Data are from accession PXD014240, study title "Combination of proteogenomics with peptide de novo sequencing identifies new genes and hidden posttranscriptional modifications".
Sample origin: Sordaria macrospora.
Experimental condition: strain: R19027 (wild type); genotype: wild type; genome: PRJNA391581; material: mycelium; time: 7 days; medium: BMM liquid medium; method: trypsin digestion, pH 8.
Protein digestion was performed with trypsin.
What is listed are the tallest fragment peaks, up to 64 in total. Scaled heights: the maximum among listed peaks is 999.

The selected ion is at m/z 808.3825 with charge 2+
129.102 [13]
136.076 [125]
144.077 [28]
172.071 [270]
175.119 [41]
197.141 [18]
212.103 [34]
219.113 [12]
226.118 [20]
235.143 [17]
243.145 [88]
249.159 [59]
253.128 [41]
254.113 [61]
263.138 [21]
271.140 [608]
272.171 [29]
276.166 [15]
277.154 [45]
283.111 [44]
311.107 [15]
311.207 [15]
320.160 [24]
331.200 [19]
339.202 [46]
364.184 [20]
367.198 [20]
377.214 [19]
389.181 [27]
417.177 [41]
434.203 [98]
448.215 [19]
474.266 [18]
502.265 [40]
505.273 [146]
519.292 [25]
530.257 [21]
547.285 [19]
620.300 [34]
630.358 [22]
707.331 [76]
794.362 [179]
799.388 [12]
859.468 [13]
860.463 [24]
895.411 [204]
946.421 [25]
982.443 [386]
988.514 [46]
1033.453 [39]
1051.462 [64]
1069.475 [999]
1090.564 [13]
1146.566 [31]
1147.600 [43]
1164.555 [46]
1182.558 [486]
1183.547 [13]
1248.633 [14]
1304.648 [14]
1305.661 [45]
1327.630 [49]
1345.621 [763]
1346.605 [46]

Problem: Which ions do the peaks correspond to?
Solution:
1069.475 y10
1345.621 y12
271.140 b3
1182.558 y11
982.443 y9
172.071 b2
895.411 y8
794.362 y7
505.273 y4
136.076 Y immonium
434.203 b4
243.145 a3
707.331 y6
1051.462 y10-H2O
254.113 b3-NH3
249.159 int. YL-CO
1164.555 y11-H2O
277.154 int. YL
175.119 y1
417.177 b4-NH3
253.128 b3-H2O
620.300 y5
144.077 a2
519.292 a5
320.160 int. GVY
530.257 b5-NH3
263.138 int. VY
364.184 int. YLS
377.214 y3
547.285 b5
235.143 int. VY-CO
276.166 y2

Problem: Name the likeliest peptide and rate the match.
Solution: NGVYLSSTSSDQTTR
Estimated probability: 99%

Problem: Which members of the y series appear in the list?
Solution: y1, y2, y3, y4, y5, y6, y7, y8, y9, y10, y11 and y12.